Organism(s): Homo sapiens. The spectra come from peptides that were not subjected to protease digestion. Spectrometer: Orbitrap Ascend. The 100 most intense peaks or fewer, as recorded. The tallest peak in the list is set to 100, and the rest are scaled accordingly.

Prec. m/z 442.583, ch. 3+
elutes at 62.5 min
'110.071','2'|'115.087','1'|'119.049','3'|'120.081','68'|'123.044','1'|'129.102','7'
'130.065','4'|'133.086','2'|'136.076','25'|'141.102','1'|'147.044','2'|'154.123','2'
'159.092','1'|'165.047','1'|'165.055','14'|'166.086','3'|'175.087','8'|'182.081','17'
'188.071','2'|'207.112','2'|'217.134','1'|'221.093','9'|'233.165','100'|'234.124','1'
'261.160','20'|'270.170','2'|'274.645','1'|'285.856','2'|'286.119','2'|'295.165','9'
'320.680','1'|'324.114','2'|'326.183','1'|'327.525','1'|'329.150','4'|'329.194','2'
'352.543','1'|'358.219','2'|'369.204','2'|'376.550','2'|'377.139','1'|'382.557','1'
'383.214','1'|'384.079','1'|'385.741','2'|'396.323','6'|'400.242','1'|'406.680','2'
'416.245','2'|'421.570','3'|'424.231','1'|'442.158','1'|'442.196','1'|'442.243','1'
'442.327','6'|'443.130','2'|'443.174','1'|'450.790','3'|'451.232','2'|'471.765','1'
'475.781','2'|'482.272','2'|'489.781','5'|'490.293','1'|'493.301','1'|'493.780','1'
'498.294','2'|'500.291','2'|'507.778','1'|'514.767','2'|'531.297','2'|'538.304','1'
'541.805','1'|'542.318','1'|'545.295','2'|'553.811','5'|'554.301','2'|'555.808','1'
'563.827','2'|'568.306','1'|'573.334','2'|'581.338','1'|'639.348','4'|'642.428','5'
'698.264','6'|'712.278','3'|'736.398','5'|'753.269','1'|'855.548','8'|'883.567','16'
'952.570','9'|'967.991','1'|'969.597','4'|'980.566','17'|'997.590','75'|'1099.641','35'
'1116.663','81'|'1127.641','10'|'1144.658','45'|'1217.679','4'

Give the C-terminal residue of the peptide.
Residue: tyrosine (Y).

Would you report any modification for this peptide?
No.

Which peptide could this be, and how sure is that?
RSRKELLNFY
Estimated confidence: confident, 99%

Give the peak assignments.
[(120.081, "immonium F"), (136.076, "immonium Y"), (182.081, "y1"), (320.680, "b5-17^2"), (329.150, "y2"), (329.194, "b5^2"), (383.214, "b3-17"), (400.242, "b3"), (490.293, "b8-18^2"), (541.805, "y8^2"), (563.827, "b9-18^2"), (969.597, "a8"), (980.566, "b8-17"), (997.590, "b8"), (1116.663, "a9"), (1127.641, "b9-17"), (1144.658, "b9")]

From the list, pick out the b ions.
b3, b5, b8 and b9.

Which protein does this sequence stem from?
Ribosomal RNA-processing protein 7 homolog A (RRP7A, Q9Y3A4), residues 233 to 242.

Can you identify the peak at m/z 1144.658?
mz=1144.658; ion=b9; description=the first 9 residues (RSRKELLNF), charge 1+

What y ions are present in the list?
y1, y2 and y8.